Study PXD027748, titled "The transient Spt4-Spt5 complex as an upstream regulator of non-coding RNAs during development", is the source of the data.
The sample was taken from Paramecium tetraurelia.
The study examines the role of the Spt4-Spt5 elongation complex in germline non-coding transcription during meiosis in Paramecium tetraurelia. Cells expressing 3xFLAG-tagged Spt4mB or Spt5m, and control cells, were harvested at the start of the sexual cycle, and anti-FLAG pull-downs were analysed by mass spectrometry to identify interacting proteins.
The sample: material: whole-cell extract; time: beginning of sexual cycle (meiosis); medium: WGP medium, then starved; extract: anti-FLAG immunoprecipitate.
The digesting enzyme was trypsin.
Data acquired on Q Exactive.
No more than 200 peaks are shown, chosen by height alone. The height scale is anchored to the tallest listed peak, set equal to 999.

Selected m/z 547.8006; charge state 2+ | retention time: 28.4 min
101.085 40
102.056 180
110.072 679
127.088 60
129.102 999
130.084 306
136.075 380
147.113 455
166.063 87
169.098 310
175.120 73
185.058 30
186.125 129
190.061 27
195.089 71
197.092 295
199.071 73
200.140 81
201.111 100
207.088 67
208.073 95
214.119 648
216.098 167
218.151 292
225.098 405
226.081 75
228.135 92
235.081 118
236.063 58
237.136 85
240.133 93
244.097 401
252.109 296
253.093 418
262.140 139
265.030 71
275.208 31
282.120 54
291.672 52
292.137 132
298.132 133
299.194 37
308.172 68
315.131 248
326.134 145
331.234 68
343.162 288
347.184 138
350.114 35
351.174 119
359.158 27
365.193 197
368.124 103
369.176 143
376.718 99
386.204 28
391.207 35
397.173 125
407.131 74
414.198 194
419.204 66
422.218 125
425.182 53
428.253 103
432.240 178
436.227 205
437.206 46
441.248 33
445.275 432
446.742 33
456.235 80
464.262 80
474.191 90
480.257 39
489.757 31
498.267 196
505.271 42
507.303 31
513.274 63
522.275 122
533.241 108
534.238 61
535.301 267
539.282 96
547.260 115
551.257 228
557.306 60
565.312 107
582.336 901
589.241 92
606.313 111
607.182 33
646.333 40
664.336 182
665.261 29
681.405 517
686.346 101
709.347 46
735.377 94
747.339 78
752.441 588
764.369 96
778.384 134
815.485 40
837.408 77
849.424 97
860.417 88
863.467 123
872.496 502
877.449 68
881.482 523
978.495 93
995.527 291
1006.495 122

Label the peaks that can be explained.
[(147.11, "y1 +K"), (218.15, "y2 +A"), (331.23, "y3 +L"), (445.28, "y4 +N"), (582.34, "y5 +H"), (291.67, "y5^2"), (681.41, "y6 +V"), (752.44, "y7 +A"), (881.48, "y8 +E"), (441.25, "y8^2"), (995.53, "y9 +N"), (498.27, "y9^2"), (214.12, "b2 +VN"), (343.16, "b3 +E"), (414.20, "b4 +A"), (764.37, "b7 +VHN"), (877.45, "b8 +L"), (129.10, "y1-18"), (130.08, "y1-17"), (200.14, "y2-18"), (428.25, "y4-17"), (565.31, "y5-17"), (863.47, "y8-18"), (432.24, "y8-18^2"), (978.50, "y9-17"), (489.76, "y9-17^2"), (197.09, "b2-17"), (326.13, "b3-17"), (397.17, "b4-17"), (747.34, "b7-17"), (186.13, "a2"), (386.20, "a4"), (228.14, "internal NL"), (237.14, "internal VH"), (252.11, "internal HN"), (308.17, "internal AVH"), (315.13, "internal NEA"), (365.19, "internal HNL"), (422.22, "internal AVHN"), (436.23, "internal HNLA"), (464.26, "internal VHNL"), (102.06, "Imm-E"), (110.07, "Imm-H")]

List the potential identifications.
VNEAVHNLAK
Probability: 99%